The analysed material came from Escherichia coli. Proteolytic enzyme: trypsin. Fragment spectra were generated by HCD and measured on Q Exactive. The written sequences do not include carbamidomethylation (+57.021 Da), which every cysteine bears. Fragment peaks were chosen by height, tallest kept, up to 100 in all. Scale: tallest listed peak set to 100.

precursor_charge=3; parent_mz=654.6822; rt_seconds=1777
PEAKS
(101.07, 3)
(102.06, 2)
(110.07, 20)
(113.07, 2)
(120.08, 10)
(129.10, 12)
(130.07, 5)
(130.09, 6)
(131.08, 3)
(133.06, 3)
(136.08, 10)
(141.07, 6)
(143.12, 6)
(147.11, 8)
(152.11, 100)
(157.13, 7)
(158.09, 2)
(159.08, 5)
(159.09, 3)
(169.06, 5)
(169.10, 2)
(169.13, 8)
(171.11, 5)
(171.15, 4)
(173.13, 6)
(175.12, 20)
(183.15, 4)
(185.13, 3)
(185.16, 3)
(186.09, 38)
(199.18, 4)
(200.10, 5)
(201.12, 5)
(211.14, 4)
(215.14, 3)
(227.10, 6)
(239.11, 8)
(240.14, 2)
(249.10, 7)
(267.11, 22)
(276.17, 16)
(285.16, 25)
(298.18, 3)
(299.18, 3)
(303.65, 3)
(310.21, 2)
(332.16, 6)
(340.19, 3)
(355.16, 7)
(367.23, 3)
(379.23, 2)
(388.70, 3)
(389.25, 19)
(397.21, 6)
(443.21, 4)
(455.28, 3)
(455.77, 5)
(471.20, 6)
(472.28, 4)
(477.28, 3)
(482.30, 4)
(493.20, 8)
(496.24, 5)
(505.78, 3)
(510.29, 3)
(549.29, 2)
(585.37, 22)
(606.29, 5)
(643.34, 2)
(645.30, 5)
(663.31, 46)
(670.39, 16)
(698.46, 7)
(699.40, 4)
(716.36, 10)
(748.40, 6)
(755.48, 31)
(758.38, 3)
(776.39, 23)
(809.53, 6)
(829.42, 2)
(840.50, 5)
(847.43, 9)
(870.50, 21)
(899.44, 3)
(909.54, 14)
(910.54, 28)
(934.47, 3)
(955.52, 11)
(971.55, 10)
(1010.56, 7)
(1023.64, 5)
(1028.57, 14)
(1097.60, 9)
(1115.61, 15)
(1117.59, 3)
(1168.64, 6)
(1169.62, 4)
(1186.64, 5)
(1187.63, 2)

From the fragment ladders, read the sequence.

The precursor has m/z 654.6822 and charge 3+, which gives a neutral mass of 1961.025 Da.

Take water plus a proton (19.018) as the start and read the y series from the C-terminus:
y1 175.12: +156.10 = R
y2 276.17: +101.05 = T
y3 389.25: +113.08 = L/I
y(n) 585.37: +196.12 = tentatively P + V, order unknown
y(n) 698.46: +113.09 = L/I
y(n) 755.48: +57.02 = G
y(n) 870.50: +115.02 = D
y(n) 971.55: +101.05 = T
y(n) 1028.57: +57.02 = G
y(n) 1115.61: +87.04 = S
y(n) 1186.64: +71.03 = A
MH+ - last y ion: 775.39 = a gap of unknown composition

b series, reading in from the N-terminus, initial value a proton (1.007):
b2 267.11: +266.10 = tentatively E + H, order unknown
b4 493.20: +226.09 = tentatively E + P, order unknown
b5 606.29: +113.09 = L/I
b6 663.31: +57.02 = G
b7 776.39: +113.08 = L/I
b8 847.43: +71.04 = A
b9 934.47: +87.04 = S

Together the steps give [266.10][226.09]LGLASGTDGL[196.12]LTR, with each open stretch written as its mass. L is written for L/I.

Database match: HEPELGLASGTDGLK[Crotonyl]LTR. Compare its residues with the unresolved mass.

266.10 = HE (calculated 266.102)
226.09 = PE (calculated 226.095)
196.12 = K[Crotonyl] (calculated 196.121)
The whole peptide comes to 1961.022 Da, against 1961.025 measured.

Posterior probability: 0.99
Labelled peaks: [(663.31, "b6"), (755.48, "y6"), (776.39, "b7"), (267.11, "b2"), (585.37, "y4"), (870.50, "y7"), (175.12, "y1"), (110.07, "immonium H"), (389.25, "y3"), (276.17, "y2"), (1115.61, "y10"), (1028.57, "y9"), (971.55, "y8"), (847.43, "b8"), (1097.60, "y10-H2O"), (493.20, "b4"), (239.11, "a2"), (698.46, "y5"), (157.13, "internal LA-CO"), (249.10, "b2-H2O"), (1010.56, "y9-H2O"), (397.21, "internal PELG"), (141.07, "internal AS-H2O"), (143.12, "internal LG-CO"), (748.40, "a7"), (227.10, "internal EP"), (1168.64, "y11-H2O"), (332.16, "b6++"), (1186.64, "y11"), (606.29, "b5"), (171.11, "internal LG"), (645.30, "b6-H2O"), (159.08, "internal AS"), (1169.62, "y11-NH3"), (388.70, "b7++"), (131.08, "internal AS-CO"), (510.29, "internal PELGL"), (185.13, "internal LA"), (505.78, "y9-H2O++"), (215.14, "internal LT"), (477.28, "y8-H2O++"), (340.19, "internal PEL"), (303.65, "b5++"), (367.23, "internal GLK[Crotonyl]"), (758.38, "b7-H2O"), (934.47, "b9"), (310.21, "internal LK[Crotonyl]"), (102.06, "immonium E"), (829.42, "b8-H2O"), (158.09, "y1-NH3")]